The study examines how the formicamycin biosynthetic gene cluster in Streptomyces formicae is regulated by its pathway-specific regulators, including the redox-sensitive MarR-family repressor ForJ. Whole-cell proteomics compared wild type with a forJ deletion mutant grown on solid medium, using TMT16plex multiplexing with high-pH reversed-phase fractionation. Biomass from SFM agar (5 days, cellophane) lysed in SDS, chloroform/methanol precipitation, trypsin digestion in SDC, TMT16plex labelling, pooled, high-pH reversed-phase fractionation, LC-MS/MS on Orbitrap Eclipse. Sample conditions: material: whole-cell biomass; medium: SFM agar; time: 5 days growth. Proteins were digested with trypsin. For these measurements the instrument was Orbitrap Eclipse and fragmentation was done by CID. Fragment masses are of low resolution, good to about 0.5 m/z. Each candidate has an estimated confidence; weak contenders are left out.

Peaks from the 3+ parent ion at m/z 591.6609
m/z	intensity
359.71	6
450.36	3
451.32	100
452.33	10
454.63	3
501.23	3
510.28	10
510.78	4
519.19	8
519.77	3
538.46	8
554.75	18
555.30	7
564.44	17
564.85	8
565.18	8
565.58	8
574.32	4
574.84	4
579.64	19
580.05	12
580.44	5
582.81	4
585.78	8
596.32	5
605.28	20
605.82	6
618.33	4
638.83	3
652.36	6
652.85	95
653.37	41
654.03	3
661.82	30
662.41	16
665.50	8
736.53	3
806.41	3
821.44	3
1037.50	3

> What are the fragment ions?
451.32 -> y1 +K[+304.2071] | 564.44 -> y2 +I | 665.50 -> y3 +T | 736.53 -> y4 +A | 821.44 -> b4 | 1037.50 -> b6 +SE | 519.19 -> b6^2+ | 554.75 -> b7^2+ +A | 605.28 -> b8^2+ +T | 661.82 -> b9^2+ +I | 510.28 -> b6-H2O^2+ | 652.85 -> b9-H2O^2+ | 452.33 -> y1 isotope

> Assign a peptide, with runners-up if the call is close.
[+304.2071]-ESWNSEATIK[+304.2071]
Posterior probability: 99%
Could also be: none

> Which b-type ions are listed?
b4, b6, b7, b8 and b9.

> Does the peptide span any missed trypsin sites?
No.

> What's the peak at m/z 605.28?
Peak m/z 605.28 -> b8^2+: the first 8 residues (ESWNSEAT), charge 2+.